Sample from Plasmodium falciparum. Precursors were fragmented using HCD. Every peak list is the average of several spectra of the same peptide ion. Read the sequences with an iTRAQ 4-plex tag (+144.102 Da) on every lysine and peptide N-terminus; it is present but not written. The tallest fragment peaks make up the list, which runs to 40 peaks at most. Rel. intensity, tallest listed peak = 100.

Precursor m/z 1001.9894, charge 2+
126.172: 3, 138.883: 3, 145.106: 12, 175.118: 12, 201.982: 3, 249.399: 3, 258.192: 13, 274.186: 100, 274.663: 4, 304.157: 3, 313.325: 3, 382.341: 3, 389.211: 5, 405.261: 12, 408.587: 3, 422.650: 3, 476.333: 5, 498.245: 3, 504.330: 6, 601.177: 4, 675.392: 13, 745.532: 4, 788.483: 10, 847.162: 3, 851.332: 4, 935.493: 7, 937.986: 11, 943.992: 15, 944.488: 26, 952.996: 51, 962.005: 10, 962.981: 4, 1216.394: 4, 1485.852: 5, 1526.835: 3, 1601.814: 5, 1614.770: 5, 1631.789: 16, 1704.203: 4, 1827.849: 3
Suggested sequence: IFVGNIS(ph)SSAREEDVR
Chance of being right: 0.40
Runners-up: IFVGNISS(ph)SAREEDVR - 0.30; IFVGNISSS(ph)AREEDVR - 0.25
Peak annotations (best match): 175.12 y1, 274.19 y2, 389.21 y3, 258.19 b1, 405.26 b2, 504.33 b3, 675.39 b5, 788.48 b6, 1614.77 b13, 1631.79 b14-H3PO4, 476.33 a3, 953.00 precursor-H3PO4 2+, 145.11 tag ion